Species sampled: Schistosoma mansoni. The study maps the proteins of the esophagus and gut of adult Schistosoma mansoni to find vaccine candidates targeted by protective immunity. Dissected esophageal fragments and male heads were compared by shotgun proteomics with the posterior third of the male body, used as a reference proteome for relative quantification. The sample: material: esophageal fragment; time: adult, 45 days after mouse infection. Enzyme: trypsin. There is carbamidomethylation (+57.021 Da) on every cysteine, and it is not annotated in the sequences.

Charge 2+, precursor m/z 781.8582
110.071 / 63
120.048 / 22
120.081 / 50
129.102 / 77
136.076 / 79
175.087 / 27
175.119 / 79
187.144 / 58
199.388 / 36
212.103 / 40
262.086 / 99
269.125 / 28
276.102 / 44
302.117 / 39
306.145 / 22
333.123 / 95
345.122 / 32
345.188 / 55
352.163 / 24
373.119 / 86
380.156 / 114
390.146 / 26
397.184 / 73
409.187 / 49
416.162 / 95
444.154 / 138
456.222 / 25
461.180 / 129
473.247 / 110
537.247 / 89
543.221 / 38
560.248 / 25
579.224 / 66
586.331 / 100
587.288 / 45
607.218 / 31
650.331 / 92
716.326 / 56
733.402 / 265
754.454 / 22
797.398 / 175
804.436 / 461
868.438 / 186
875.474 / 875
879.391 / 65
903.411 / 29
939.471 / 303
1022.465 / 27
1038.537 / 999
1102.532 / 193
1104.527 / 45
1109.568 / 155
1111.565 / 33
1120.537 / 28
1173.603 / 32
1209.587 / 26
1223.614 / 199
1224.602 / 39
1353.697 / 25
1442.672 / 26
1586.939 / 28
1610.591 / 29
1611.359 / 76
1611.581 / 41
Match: GAM(ox)NAYAAFLQSM(ox)R
Match probability: 0.99
Also possible: none found
Modifications: oxidation on M3 and oxidation on M13
Matched intensity: 78%
Cleavages seen: 10 of 13
Protein: High mobility group B1 (HMGB1, Q6RYS1)
Location: 10-23
Order not shown by the fragments: G1-M3, S12-M13
Explained peaks:
110.071 / 63 (?)
120.048 / 22 (?)
120.081 / 50 (immonium F)
129.102 / 77 (?)
136.076 / 79 (immonium Y)
175.087 / 27 (?)
175.119 / 79 (y1)
187.144 / 58 (?)
199.388 / 36 (?)
212.103 / 40 (b3-CH4SO)
262.086 / 99 (?)
269.125 / 28 (?)
276.102 / 44 (b3)
302.117 / 39 (?)
306.145 / 22 (int. AYA)
333.123 / 95 (int. AM(ox)N)
345.122 / 32 (?)
345.188 / 55 (y3-CH4SO)
352.163 / 24 (?)
373.119 / 86 (b4-NH3)
380.156 / 114 (?)
390.146 / 26 (b4)
397.184 / 73 (b5-CH4SO)
409.187 / 49 (y3)
416.162 / 95 (?)
444.154 / 138 (b5-NH3)
456.222 / 25 (?)
461.180 / 129 (b5)
473.247 / 110 (y4-CH4SO)
537.247 / 89 (y4)
543.221 / 38 (?)
560.248 / 25 (b6-CH4SO)
579.224 / 66 (?)
586.331 / 100 (y5-CH4SO)
587.288 / 45 (y10++)
607.218 / 31 (b6-NH3)
650.331 / 92 (y5)
716.326 / 56 (?)
733.402 / 265 (y6-CH4SO)
754.454 / 22 (?)
797.398 / 175 (y6)
804.436 / 461 (y7-CH4SO)
868.438 / 186 (y7)
875.474 / 875 (y8-CH4SO)
879.391 / 65 (?)
903.411 / 29 (?)
939.471 / 303 (y8)
1022.465 / 27 (?)
1038.537 / 999 (y9-CH4SO)
1102.532 / 193 (y9)
1104.527 / 45 (?)
1109.568 / 155 (y10-CH4SO)
1111.565 / 33 (?)
1120.537 / 28 (?)
1173.603 / 32 (?)
1209.587 / 26 (?)
1223.614 / 199 (y11-CH4SO)
1224.602 / 39 (?)
1353.697 / 25 (?)
1442.672 / 26 (?)
1586.939 / 28 (?)
1610.591 / 29 (?)
1611.359 / 76 (?)
1611.581 / 41 (?)